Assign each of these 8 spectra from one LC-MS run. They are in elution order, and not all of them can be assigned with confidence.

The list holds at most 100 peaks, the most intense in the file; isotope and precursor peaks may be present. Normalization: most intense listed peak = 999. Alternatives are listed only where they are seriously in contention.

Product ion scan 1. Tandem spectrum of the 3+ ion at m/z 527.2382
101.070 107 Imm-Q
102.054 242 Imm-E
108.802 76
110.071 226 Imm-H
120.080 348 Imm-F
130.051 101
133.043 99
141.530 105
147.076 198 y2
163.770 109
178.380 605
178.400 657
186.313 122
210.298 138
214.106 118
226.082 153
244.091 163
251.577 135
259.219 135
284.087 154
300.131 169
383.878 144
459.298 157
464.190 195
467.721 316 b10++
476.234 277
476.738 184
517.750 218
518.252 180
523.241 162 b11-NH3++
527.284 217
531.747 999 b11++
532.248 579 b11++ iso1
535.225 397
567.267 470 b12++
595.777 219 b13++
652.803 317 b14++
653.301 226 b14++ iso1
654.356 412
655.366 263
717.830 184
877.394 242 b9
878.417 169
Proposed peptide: FGQGAHHAAGQAGNEAG
Reliability: 90%
Competing matches: none
Error: +0.3 ppm | Explained intensity: 44% | Bonds covered: 7 of 16 | Protein's organism: Homo sapiens

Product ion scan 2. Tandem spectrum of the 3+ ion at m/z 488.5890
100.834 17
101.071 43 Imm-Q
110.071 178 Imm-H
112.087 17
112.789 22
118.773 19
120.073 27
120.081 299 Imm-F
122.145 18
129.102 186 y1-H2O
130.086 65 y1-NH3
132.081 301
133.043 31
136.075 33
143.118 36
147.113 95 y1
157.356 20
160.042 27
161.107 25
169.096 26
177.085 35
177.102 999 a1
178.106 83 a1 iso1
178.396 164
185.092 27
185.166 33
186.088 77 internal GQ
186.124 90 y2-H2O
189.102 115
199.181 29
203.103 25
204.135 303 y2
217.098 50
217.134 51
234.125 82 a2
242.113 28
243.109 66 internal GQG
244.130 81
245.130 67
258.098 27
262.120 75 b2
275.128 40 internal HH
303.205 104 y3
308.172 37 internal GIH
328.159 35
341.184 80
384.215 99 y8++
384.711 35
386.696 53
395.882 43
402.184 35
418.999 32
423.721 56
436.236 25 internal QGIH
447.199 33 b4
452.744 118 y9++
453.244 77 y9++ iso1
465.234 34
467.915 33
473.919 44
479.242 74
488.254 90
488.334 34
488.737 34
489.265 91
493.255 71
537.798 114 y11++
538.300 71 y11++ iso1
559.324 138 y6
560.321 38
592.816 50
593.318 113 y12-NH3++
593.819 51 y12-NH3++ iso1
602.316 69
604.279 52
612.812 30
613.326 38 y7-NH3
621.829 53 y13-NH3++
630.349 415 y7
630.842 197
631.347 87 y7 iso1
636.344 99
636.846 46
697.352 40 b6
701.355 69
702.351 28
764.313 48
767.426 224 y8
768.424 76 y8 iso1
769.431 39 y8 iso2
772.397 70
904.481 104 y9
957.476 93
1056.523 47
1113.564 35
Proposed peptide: [+57.0215]-FGQGIHHAAGQVGK
Reliability: 70%
Competing matches: none of these 30%

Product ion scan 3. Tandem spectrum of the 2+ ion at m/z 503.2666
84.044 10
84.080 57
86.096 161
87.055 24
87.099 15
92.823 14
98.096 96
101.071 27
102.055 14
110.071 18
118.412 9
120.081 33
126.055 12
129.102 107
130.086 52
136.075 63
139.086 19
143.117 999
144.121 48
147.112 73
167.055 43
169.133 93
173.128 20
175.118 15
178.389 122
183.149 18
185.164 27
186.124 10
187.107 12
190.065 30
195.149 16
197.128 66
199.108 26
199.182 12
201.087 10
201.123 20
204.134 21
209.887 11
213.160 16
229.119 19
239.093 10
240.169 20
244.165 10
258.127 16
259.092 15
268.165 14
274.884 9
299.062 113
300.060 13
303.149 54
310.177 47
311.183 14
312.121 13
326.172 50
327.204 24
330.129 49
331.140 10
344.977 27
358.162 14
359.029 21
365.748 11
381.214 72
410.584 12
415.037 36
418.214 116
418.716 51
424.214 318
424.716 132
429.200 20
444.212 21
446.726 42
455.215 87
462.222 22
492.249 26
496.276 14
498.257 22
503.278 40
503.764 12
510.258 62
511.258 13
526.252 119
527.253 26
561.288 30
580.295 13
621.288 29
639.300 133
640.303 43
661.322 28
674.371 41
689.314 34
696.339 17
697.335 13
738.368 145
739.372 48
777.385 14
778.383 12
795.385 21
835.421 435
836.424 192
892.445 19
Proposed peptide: no confident match

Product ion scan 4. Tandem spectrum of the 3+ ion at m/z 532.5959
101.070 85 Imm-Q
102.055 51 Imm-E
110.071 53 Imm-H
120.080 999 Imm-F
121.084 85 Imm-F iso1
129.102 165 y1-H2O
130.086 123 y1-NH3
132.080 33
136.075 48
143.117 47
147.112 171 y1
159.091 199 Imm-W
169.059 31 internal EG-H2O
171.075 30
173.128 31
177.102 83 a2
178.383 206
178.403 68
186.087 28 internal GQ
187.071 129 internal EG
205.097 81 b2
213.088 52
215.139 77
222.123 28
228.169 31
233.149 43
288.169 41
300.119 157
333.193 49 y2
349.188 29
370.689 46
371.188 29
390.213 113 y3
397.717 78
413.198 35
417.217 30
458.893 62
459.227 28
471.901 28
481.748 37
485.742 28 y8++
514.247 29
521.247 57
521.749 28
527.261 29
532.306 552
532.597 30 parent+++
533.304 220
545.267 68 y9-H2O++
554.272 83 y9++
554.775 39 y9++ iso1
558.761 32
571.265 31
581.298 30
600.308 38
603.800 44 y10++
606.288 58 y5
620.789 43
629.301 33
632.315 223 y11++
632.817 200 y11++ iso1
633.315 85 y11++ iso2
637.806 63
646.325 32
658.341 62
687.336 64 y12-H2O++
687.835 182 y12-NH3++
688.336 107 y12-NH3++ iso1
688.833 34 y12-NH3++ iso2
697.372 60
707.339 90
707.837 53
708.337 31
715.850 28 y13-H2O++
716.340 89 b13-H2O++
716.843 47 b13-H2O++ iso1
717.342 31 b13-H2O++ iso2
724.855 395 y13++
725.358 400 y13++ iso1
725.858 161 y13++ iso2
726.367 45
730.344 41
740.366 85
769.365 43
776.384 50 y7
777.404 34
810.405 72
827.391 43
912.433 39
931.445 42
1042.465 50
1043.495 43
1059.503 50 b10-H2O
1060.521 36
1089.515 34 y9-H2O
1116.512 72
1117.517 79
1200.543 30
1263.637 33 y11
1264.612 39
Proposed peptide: FGQGVHH[+57.0215]GLSEGWK
Reliability: 65%
Competing matches: FGQGVH[+57.0215]HGLSEGWK 5%; none of these 30%

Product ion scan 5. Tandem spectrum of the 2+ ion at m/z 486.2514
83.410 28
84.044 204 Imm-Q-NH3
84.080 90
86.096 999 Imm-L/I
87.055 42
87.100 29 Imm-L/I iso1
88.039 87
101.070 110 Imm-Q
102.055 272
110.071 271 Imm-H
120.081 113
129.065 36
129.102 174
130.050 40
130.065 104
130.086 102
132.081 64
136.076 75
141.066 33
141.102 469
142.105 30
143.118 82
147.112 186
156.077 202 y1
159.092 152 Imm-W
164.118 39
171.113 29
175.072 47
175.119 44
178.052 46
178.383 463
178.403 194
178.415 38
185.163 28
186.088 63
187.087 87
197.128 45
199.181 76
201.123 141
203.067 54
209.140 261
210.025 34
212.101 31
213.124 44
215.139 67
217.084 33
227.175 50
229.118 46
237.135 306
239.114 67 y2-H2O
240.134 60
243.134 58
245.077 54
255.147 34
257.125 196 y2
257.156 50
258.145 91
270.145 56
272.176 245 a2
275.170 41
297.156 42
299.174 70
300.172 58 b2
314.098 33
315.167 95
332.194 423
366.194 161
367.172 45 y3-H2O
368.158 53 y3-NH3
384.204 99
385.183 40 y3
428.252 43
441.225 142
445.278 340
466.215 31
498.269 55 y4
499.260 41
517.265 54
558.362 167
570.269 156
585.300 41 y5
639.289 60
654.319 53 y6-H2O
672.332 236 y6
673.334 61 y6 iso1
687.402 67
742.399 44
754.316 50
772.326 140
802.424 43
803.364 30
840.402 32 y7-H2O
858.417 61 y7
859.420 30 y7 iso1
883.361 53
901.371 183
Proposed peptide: LWSSLQTH
Reliability: 98%
Competing matches: none
Error: +1.0 ppm | Explained intensity: 31% | Bonds covered: 7 of 7 | Protein's organism: Homo sapiens

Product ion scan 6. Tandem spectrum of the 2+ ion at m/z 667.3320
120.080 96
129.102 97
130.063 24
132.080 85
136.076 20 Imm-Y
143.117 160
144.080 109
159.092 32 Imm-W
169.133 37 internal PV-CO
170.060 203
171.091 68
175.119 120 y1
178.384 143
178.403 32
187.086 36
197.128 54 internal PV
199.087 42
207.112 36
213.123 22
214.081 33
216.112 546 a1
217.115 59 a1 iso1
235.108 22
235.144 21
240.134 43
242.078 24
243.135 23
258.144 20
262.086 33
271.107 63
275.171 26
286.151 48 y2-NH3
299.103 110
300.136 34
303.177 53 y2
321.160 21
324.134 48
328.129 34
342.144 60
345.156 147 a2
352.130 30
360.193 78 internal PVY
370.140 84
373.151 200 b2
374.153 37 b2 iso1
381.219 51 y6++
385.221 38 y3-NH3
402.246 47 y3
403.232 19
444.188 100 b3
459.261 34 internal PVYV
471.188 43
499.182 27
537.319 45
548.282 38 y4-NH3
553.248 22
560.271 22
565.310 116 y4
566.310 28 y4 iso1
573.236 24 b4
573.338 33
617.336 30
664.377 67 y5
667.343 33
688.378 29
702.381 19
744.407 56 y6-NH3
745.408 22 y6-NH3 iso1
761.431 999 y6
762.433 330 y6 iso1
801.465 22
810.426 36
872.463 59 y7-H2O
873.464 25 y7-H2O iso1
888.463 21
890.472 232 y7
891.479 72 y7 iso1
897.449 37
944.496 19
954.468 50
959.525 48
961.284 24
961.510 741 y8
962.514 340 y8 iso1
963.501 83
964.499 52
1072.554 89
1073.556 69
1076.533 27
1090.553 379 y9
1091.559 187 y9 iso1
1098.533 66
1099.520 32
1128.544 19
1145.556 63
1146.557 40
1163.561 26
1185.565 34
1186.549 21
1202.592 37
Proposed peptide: [+57.0215]-WEAEPVYVQR
Reliability: 90%
Competing matches: none
Error: +2.4 ppm | Explained intensity: 63% | Bonds covered: 9 of 9 | Protein's organism: Homo sapiens

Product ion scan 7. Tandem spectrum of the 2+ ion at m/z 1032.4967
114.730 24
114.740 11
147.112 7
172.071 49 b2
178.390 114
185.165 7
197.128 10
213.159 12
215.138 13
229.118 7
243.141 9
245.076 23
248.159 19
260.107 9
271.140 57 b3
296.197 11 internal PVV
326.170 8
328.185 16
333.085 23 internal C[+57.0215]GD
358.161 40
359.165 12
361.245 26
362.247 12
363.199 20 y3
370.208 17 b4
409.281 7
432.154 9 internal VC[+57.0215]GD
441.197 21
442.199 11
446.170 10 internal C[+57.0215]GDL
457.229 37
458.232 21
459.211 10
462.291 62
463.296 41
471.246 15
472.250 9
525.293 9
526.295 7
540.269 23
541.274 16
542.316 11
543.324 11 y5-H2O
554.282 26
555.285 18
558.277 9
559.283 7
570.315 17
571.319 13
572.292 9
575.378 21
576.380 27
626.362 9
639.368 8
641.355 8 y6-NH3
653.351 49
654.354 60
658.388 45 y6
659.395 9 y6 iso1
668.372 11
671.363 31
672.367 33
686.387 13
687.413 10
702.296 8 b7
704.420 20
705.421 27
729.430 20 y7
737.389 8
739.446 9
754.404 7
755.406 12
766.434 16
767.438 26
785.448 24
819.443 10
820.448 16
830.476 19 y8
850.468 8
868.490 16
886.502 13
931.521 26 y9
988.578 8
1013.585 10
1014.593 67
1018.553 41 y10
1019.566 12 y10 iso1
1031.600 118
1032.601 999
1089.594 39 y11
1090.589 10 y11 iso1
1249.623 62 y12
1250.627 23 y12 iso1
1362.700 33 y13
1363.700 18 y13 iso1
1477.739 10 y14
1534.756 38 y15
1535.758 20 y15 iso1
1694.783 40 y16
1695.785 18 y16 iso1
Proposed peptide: [+57.0215]-GGVVC[+57.0215]GDLC[+57.0215]ASTTAPVVSTR
Reliability: 75%
Competing matches: none of these 25%

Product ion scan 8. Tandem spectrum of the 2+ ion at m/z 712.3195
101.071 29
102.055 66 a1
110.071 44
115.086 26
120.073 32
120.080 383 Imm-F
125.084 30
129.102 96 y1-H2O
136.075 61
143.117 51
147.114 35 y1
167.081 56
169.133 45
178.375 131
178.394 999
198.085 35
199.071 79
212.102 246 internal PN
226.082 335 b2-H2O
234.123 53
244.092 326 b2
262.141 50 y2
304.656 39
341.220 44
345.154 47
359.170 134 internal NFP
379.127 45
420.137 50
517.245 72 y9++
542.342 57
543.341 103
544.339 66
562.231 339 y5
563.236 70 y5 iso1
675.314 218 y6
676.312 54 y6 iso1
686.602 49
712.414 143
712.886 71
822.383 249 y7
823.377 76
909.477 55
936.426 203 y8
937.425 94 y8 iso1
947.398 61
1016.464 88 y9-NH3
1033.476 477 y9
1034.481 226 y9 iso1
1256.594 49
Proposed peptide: ENFPNFLS[-18.0106]AC[+57.0215]DK
Reliability: 75%
Competing matches: ENFPNFLSAC[+57.0215]D[-18.0106]K 15%

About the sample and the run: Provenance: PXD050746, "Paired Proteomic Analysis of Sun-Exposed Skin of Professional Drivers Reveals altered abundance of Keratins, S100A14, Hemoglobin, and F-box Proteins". The sample is from Homo sapiens. Facial skin collected by microdermabrasion-like sampling; bead-vortex lysis, RapiGest extraction, reduction, alkylation, trypsin digestion, desalting; nanoLC-MS/MS data-dependent acquisition on Orbitrap Fusion Lumos, label-free XIC quantitation in PatternLab V. Experimental condition: material: facial skin (microdermabrasion sample). The proteins were cleaved with trypsin. Mass spectrometer Orbitrap Fusion Lumos, fragmentation HCD.